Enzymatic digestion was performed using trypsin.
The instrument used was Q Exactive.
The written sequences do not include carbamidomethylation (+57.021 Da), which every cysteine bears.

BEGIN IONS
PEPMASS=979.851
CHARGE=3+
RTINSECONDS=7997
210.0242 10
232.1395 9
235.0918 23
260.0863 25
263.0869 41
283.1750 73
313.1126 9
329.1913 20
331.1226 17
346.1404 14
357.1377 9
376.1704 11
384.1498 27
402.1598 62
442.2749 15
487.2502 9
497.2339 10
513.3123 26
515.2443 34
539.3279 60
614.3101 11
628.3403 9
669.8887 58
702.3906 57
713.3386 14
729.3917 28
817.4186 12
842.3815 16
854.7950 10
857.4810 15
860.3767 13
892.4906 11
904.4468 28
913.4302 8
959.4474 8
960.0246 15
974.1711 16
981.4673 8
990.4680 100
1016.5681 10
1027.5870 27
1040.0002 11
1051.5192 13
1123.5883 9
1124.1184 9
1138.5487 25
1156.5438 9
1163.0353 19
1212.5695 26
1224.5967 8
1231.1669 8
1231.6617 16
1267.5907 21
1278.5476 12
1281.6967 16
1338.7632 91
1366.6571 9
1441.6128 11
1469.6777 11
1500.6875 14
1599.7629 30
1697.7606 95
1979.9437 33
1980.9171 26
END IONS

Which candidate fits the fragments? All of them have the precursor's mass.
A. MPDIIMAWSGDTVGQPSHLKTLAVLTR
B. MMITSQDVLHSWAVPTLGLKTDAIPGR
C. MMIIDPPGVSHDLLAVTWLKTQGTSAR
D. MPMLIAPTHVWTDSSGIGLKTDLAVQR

Answer: B (MMITSQDVLHSWAVPTLGLKTDAIPGR).

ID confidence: 0.99
Marked peaks: 232.14: y2; 235.09: a2; 263.09: b2; 313.11: int. SQD-18; 329.19: y3; 331.12: int. SQD; 376.17: b3; 442.27: y4; 513.31: y5; 628.34: y6; 669.89: y13^2+; 729.39: y7; 854.80: y24^3+; 857.48: y8; 892.49: y25^3+; 960.02: y18^2+; 974.17: prec-17^3+; 1016.57: y19^2+; 1027.59: y10; 1156.54: b10; 1231.17: y23^2+; 1231.66: y23^2+ isotope; 1338.76: y13; 1500.69: b13; 1599.76: b14